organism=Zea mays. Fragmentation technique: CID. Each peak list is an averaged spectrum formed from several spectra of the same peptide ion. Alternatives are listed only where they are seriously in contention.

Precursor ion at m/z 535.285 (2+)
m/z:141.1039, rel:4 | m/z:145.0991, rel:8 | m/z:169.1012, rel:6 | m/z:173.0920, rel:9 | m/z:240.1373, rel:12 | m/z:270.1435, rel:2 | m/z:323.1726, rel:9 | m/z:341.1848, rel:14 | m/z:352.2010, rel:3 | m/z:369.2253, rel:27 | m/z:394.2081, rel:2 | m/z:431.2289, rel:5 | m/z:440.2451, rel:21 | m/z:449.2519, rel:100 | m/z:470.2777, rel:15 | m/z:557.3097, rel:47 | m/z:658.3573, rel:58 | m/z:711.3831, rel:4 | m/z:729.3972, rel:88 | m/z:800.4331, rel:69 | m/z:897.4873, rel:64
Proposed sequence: TAPAATSTPPR
Posterior probability: 99%
Lower-ranked matches: none close
Modified residues: none
Calculated mass: 1068.5564 Da
Bond coverage: 7 of 10
Order not shown by the fragments: T1-A2, P9-R11
Annotated peaks:
m/z:141.1039, rel:4, label:int. AP-CO | m/z:145.0991, rel:8, label:a2+ | m/z:169.1012, rel:6, label:int. AP | m/z:173.0920, rel:9, label:b2+ | m/z:240.1373, rel:12, label:int. APA | m/z:270.1435, rel:2, label:b3+ | m/z:323.1726, rel:9, label:b4-H2O+ | m/z:341.1848, rel:14, label:b4+ | m/z:352.2010, rel:3, label:y3-NH3+ | m/z:369.2253, rel:27, label:y3+ | m/z:394.2081, rel:2, label:b5-H2O+ | m/z:431.2289, rel:5, label:none | m/z:440.2451, rel:21, label:y9-H2O++ | m/z:449.2519, rel:100, label:y9++ | m/z:470.2777, rel:15, label:y4+ | m/z:557.3097, rel:47, label:y5+ | m/z:658.3573, rel:58, label:y6+ | m/z:711.3831, rel:4, label:y7-H2O+ | m/z:729.3972, rel:88, label:y7+ | m/z:800.4331, rel:69, label:y8+ | m/z:897.4873, rel:64, label:y9+